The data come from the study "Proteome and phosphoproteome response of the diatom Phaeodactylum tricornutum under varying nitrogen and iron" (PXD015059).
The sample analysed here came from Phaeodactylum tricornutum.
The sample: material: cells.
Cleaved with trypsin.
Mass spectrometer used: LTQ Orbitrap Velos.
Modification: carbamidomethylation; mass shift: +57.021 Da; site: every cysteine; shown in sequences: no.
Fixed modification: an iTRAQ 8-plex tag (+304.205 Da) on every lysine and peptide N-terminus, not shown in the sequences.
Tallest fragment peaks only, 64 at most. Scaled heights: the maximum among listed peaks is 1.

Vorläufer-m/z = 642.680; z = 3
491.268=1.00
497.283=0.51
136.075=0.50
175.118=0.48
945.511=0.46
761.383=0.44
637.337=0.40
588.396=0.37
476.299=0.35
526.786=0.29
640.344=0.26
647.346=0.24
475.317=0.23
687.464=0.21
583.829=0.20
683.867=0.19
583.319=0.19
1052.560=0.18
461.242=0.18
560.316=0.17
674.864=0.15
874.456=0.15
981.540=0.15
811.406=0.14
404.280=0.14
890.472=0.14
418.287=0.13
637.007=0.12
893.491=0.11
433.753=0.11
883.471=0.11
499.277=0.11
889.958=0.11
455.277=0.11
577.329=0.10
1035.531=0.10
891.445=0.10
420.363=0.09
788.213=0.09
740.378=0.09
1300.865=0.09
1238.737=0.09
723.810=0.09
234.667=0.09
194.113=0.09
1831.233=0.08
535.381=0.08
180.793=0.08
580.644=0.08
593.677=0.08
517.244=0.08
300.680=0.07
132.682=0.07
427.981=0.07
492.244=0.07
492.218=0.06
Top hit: LRYEDALNSVQSAR - 99%
Mods: only the fixed ones
Calculated mass: 1925.0273 Da
Share of listed intensity explained: 50%
Bond coverage: 8 of 13
Source protein: 60 kDa chaperonin (PTTT1_LOCUS29181, A0A8J9X3L6)
Protein's organism: Phaeodactylum tricornutum
Measured neutral mass: 1925.018 Da
Order not shown by the fragments: L1-E4, Q11-A13
Ion assignments: 136.075 -> imm(Y), 175.118 -> y1, 433.753 -> b4++, 461.242 -> y4, 491.268 -> b5++, 526.786 -> b6++, 560.316 -> y5, 583.319 -> b7++, 637.007 -> parent-NH3+++, 640.344 -> b8++, 647.346 -> y6, 674.864 -> b9-H2O++, 683.867 -> b9++, 761.383 -> y7, 945.511 -> y9, 981.540 -> b5, 1035.531 -> b6-NH3, 1052.560 -> b6